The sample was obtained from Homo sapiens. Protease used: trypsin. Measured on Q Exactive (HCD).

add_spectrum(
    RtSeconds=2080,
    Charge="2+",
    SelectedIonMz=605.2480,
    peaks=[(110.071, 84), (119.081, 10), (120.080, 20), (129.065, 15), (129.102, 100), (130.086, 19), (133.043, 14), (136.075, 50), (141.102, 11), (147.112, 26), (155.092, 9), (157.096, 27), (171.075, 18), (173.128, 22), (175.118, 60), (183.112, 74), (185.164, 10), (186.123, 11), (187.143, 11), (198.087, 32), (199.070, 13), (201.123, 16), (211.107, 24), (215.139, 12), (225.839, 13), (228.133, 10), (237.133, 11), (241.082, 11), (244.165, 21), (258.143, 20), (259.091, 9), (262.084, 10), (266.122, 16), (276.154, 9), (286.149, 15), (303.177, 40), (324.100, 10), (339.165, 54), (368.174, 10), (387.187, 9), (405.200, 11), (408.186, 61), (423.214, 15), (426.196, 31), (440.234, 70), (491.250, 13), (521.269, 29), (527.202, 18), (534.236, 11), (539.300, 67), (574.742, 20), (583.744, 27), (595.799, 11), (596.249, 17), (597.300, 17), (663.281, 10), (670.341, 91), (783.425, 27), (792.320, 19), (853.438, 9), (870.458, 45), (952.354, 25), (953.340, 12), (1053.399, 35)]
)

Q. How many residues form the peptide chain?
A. 9 residues.

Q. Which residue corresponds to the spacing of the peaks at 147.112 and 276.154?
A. Observed 129.042, residue mass 129.043, matched to glutamate (E).

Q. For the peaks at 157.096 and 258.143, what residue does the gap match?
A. They sit 101.047 apart, and that matches threonine (T) (residue mass 101.048).

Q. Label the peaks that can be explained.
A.
147.112  y1
276.154  y2
405.200  y3
534.236  y4
663.281  y5
792.320  y6
952.354  y7
1053.399  y8
527.202  y8 2+
157.096  b1
258.143  b2
130.086  y1-NH3
387.187  y3-H2O
129.102  a1
596.249  parent-H2O 2+
133.043  C(cam) immonium

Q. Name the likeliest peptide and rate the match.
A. [Carbamyl]-LTC[Carbamidomethyl]EEEEEK (85%); else another sequence or form (15%)

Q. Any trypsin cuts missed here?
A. None.

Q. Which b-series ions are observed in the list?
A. b1 and b2.